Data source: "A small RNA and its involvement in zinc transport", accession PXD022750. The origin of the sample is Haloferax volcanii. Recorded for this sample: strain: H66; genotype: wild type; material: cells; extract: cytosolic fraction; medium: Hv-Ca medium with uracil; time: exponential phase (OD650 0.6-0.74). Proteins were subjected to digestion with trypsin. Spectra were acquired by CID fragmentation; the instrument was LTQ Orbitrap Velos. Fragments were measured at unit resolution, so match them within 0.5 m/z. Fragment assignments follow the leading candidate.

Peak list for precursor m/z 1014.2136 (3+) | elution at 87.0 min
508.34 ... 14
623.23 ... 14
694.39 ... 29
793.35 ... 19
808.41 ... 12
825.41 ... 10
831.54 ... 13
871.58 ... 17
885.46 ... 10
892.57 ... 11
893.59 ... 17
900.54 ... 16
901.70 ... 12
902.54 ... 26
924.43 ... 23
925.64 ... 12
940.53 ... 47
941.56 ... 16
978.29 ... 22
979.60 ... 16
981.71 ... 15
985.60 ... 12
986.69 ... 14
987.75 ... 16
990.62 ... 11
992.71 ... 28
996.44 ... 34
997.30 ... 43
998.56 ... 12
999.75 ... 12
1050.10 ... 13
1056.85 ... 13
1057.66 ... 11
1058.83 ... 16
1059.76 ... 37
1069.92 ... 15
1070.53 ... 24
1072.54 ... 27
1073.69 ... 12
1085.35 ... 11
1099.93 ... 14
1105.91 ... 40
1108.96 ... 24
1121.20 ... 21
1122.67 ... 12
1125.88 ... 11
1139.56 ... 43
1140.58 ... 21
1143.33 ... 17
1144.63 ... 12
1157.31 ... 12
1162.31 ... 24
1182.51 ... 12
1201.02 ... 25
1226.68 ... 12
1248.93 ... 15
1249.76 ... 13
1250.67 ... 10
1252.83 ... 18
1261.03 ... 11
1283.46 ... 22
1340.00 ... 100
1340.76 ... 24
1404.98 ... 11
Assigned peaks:
y7	831.54
y8	902.54
y10	1072.54
b9	825.41
b10	924.43
b23 2+	1069.92
b24 2+	1105.91
b25 2+	1162.31
b26 2+	1226.68
b27 2+	1283.46
b28 2+	1340.00
y8-NH3	885.46
y9-NH3	998.56
b7-H2O	623.23
b8-H2O	694.39
b9-NH3	808.41
b20-H2O 2+	940.53
y10 isotope	1073.69
Best match: ALAGNDVAIVGSGDPNVYALAGLALEILESK (prob. 0.90)
Mods: none; Molecular formula: C135H222N34O45; Calculated mass: 3039.6128 Da; Precursor error: +2.0 ppm; Matched intensity: 36%; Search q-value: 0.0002; Species: Haloferax volcanii; Stretches of unproven order: A1-I9, G11-A21, G22-L23, E29-K31